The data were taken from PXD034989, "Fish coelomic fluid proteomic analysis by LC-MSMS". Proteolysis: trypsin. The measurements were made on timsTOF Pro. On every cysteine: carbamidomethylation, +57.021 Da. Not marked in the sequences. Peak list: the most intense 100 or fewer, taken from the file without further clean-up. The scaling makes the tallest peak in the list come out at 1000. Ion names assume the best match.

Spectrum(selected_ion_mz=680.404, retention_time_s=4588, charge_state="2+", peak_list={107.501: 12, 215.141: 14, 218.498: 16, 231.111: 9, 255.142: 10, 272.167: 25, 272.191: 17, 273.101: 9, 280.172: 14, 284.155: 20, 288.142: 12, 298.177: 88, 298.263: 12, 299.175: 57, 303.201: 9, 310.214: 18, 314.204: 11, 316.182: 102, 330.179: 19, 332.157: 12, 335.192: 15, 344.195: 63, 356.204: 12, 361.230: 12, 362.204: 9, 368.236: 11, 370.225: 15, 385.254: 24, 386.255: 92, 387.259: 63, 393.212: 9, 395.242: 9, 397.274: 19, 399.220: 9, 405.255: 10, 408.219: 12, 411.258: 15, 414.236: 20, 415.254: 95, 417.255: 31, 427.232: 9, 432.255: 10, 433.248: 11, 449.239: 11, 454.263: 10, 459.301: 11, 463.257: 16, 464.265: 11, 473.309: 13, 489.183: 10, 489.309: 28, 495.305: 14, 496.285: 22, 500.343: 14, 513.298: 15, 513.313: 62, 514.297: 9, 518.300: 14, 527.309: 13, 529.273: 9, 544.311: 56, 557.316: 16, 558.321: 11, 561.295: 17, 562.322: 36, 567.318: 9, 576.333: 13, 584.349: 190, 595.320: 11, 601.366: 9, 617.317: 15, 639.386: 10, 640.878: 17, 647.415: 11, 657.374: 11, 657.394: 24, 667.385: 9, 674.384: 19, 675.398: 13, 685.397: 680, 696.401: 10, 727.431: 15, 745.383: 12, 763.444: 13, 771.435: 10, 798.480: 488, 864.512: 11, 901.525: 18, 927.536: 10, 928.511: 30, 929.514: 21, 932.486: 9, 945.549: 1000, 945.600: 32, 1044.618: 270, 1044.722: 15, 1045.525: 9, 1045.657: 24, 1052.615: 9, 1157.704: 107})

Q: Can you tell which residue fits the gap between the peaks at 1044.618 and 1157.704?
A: The peaks are 113.086 apart, matching leucine or isoleucine (L/I) with residue mass 113.084.

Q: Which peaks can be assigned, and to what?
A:
mz,ion
272.167,y2
385.254,y3
513.313,y4
584.349,y5
685.397,y6
798.480,y7
945.549,y8
1044.618,y9
1157.704,y10
316.182,b3
415.254,b4
562.322,b5
675.398,b6
255.142,y2-NH3
495.305,y4-H2O
496.285,y4-NH3
567.318,y5-NH3
667.385,y6-H2O
927.536,y8-H2O
298.177,b3-H2O
544.311,b5-H2O
657.394,b6-H2O
387.259,a4
647.415,a6
314.204,int TLV
344.195,int FIT-H2O
362.204,int FIT
414.236,int ITAQ
473.309,int LVFI

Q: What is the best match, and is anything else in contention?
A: TTLVFITAQLPR
Certainty: confident
Close rivals: none in contention

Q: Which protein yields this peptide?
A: Low-density lipoprotein receptor-related protein 2-like isoform X1 (LOC113079526, A0A6P6NGL9, Carassius auratus), residues 43 to 54 (other genes whose proteins hold it: 3).

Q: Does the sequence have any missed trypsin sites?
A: There are none.